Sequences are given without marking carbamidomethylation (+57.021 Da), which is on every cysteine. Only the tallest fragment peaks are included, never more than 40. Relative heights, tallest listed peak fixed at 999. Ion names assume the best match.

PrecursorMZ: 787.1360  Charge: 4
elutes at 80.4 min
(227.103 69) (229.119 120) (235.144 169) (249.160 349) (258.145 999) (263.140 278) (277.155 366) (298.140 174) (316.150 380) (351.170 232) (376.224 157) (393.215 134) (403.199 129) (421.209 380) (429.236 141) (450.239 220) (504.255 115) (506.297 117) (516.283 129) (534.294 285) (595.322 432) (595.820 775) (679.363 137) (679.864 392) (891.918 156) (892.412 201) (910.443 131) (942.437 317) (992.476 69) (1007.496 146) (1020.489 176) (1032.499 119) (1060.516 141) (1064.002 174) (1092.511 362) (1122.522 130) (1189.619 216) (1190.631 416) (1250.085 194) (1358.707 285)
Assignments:
mz,ion
351.170,y3
450.239,y4
1007.496,y9
504.255,y9^2
1122.522,y10
891.918,y16^2
942.437,y17^2
1020.489,y19^2
1064.002,y20^2
1092.511,y21^2
1250.085,y24^2
258.145,b3
421.209,b4
534.294,b5
910.443,y17-CH4SO^2
1060.516,y21-CH4SO^2
403.199,b4-H2O
516.283,b5-H2O
393.215,a4
506.297,a5
229.119,internal-DL
235.144,internal-VY-CO
249.160,internal-YL-CO
263.140,internal-VY
277.155,internal-YL
298.140,internal-LSD-H2O
316.150,internal-LSD
376.224,internal-VYL
429.236,internal-LLSD
892.412,y16^2 13C
Best candidate: SAVYLLSDLGSGVTGETHHVDSGYHIVGM(ox)K (prob. 90%)
Modified residues: oxidation on M29
Chemical formula: C137H213N37O46S
Monoisotopic mass: 3144.5186 Da
Precursor error: -1.2 ppm
Bonds covered: 13 of 29
Source protein: Enoyl-[acyl-carrier-protein] reductase [NADH] (Pden_0857, A1B0C5)
Protein positions: 233-262
Protein's organism: Paracoccus denitrificans
Observed mass: 3144.515 Da
Residues the ladder does not order: S1-V3, S7-L9, G12-V13, G15-V20, S22-I26, G28-K30

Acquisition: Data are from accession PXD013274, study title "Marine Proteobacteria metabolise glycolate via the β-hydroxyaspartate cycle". The origin of the sample is Paracoccus denitrificans PD1222. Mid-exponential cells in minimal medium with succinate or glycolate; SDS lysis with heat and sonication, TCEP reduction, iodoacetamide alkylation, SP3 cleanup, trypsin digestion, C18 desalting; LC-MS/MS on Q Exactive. Conditions of this sample: strain: PD1222; material: cells; time: mid-exponential phase; extract: SDS lysate, tryptic peptides (SP3). Proteins were cut into peptides with trypsin. The mass spectrometer used for acquisition was Q Exactive.